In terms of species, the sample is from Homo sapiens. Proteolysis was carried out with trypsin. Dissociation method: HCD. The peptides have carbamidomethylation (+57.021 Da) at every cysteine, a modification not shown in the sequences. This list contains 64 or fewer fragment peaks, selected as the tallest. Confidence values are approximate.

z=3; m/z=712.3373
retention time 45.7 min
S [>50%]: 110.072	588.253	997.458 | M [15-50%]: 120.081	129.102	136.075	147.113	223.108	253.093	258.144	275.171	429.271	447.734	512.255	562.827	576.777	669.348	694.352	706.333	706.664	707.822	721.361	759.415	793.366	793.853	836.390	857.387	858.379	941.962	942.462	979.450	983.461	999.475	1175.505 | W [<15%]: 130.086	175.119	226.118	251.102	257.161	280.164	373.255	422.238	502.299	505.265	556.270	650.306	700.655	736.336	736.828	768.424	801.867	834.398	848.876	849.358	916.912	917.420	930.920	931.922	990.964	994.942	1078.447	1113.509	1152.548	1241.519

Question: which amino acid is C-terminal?
Lysine [K].

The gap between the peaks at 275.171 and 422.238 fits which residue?
Observed 147.067, residue mass 147.068, matched to phenylalanine (F).

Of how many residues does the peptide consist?
Residue count: 17.

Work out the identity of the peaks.
110.072 [H immonium] | 120.081 [F immonium] | 129.102 [y1-H2O] | 130.086 [y1-NH3] | 147.113 [y1] | 226.118 [int PQ] | 253.093 [b2] | 257.161 [y2-H2O] | 258.144 [y2-NH3] | 275.171 [y2] | 422.238 [y3] | 447.734 [b7++] | 512.255 [b8++] | 556.270 [b4] | 576.777 [b9++] | 650.306 [b10++] | 669.348 [b5] | 706.333 [p-H2O+++] | 706.664 [p-NH3+++] | 707.822 [b11++] | 721.361 [y6] | 736.336 [b12++] | 793.366 [b13++] | 836.390 [y7] | 848.876 [b14-NH3++] | 857.387 [b14++] | 930.920 [b15++] | 941.962 [y15++] | 942.462 [y15++ 13C] | 983.461 [y8] | 990.964 [y16-NH3++] | 994.942 [b16++] | 999.475 [y16++] | 1152.548 [b9]

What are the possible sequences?
HDFRIPQEEFDGNQFQK (prob. 99%)

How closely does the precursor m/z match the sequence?
Error in ppm: +1.5 (calculated m/z 712.3362).

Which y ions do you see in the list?
y1, y2, y3, y6, y7, y8, y15 and y16.

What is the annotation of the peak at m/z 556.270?
It is b4 at m/z 556.270: the first 4 residues (HDFR), charge 1+.